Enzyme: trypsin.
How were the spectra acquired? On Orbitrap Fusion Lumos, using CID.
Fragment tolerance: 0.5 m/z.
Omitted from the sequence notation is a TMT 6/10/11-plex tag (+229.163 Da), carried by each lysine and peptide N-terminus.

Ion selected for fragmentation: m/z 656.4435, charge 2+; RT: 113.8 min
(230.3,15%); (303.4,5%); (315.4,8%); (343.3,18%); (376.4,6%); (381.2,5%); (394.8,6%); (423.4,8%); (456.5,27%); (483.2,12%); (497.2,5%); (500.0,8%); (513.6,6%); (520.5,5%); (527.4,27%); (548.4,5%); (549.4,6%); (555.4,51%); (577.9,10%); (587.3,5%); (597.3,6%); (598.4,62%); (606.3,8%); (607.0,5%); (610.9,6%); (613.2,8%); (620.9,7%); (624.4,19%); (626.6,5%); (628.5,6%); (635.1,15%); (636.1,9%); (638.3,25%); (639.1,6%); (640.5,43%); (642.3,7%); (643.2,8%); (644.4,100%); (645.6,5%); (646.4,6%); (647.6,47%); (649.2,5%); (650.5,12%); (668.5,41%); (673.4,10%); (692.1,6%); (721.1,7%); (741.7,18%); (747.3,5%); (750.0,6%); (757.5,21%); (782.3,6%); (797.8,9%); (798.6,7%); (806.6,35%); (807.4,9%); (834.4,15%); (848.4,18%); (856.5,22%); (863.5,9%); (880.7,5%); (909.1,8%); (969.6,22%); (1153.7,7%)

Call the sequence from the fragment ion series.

With a charge of 2+, the precursor at m/z 656.4435 amounts to 1310.872 Da as a neutral molecule.

For the y series, read from the C-terminus and start from water plus a proton (19.018):
y1 376.4: +357.4 = K(+229.16)
y? 644.4: +268.0 = a gap, perhaps H + M
y? 757.5: +113.1 = L/I
y? 856.5: +99.0 = V
y? 969.6: +113.1 = L/I
How far from the last y ion to MH+? 342.3 = L/I with the terminal +229.16

For the b series, read from the N-terminus and start from a proton (1.007):
b1 343.3: +342.3 = L/I with the terminal +229.16
b2 456.5: +113.2 = L/I
b3 555.4: +98.9 = V
b4 668.5: +113.1 = L/I

From these steps alone: LLVL[268.0 Da]K. Leu and Ile weigh the same, so both are written L.

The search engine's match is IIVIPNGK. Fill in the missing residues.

- PNG: calculated 268.117, observed 268.0
The whole peptide comes to 1310.869 Da, against 1310.872 measured.

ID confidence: near certain, 98%
Peaks accounted for: 644.4 y4; 555.4 b3; 647.6 parent-18(2+); 640.5 a4; 668.5 b4; 456.5 b2; 527.4 a3; 856.5 y6; 969.6 y7; 757.5 y5; 343.3 b1; 650.5 b4-18; 315.4 a1; 376.4 y1; 645.6 y4 isotope